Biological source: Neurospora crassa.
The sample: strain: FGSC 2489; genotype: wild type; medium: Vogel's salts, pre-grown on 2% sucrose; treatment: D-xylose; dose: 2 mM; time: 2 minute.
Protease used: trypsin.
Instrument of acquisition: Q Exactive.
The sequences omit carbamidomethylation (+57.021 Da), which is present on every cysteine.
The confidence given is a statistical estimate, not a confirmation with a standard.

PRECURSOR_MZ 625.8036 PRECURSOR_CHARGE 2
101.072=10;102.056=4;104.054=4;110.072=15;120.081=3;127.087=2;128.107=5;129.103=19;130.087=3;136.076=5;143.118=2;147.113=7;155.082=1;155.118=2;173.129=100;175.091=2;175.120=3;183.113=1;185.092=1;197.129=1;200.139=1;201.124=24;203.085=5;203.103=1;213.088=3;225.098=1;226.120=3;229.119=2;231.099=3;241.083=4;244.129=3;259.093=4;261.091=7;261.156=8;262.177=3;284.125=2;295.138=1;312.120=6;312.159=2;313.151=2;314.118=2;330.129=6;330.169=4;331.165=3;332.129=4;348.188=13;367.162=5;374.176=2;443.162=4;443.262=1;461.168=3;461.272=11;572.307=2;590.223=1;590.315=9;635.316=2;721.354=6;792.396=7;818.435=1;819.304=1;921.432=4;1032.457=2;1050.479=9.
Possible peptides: {"TVEEAMELSNK": "99%"}
Formula: C51H87N13O21S
Calculated mass: 1249.5860 Da
Precursor error: +5.3 ppm
Cleavages seen: 9 of 10
Source protein: Histidine biosynthesis trifunctional protein (his-3, P07685)
Residues the ladder does not order: T1-V2
Fragment annotation: a2 (173.129), b2 (201.124), y1-H2O (129.103), y3 (348.188), y4 (461.272), y5 (590.315), y9 (1050.479), y2 (261.156), int ME (261.091), y7 (792.396), y1 (147.113), int EEA (330.129), int EEA-H2O (312.120), y6 (721.354), int AM (203.085), imm. E (102.056), int EAM (332.129), int EE-H2O (241.083), int EE (259.093), y8 (921.432), b3 (330.169), imm. M (104.054), int EE-CO (231.099), y2-NH3 (244.129), y1-NH3 (130.087), y3-NH3 (331.165), int EEAM (461.168), int VE (229.119), int AM-CO (175.091), int MEL (374.176), b3-H2O (312.159), int EAM-H2O (314.118), y5-H2O (572.307), y4-H2O (443.262), b2-H2O (183.113)